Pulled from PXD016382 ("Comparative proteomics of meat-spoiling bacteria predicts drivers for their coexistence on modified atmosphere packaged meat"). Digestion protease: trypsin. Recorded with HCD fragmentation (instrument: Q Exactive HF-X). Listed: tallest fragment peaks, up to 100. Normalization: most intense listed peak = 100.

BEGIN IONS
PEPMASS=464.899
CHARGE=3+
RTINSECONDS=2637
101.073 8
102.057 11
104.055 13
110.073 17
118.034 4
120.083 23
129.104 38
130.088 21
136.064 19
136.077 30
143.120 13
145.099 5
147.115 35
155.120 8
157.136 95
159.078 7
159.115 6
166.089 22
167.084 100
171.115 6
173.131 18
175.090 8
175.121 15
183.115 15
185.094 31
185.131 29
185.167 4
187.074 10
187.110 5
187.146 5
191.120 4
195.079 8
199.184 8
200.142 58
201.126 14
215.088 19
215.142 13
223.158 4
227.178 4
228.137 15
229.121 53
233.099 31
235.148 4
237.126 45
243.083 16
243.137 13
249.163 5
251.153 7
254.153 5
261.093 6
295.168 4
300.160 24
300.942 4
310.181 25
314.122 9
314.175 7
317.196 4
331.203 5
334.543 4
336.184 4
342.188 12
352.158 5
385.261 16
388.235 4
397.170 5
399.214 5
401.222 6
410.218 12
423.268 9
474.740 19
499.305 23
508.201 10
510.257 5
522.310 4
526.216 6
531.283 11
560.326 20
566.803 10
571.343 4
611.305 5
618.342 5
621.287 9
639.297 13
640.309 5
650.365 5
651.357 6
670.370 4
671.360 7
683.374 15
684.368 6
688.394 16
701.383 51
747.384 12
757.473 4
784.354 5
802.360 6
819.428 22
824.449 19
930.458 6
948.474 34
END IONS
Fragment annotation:
  147.115 y1
  310.181 y2
  423.268 y3
  560.326 y4
  819.428 y6
  410.218 y6 2+
  948.474 y7
  474.740 y7 2+
  531.283 y8 2+
  566.803 y9 2+
  261.093 b2
  129.104 y1-H2O
  130.088 y1-NH3
  671.360 y5-NH3
  336.184 y5-NH3 2+
  930.458 y7-H2O
  243.083 b2-H2O
  314.122 b3-H2O
  102.057 a1
  233.099 a2
  314.175 internal AIE
  397.170 internal MQH
  510.257 internal MQHL
  526.216 internal EMQH
  101.073 Imm-Q
  104.055 Imm-M
  110.073 Imm-H
  136.077 Imm-Y
Putative peptide: EMAIEMQHLYK
Reliability: 0.99
Formula: C61H97N15O18S2
Calculated mass: 1391.6577 Da
Intensity explained: 30%
Neutral mass: 1391.675 Da
Order taken from the database: E1-M2, M6-Q7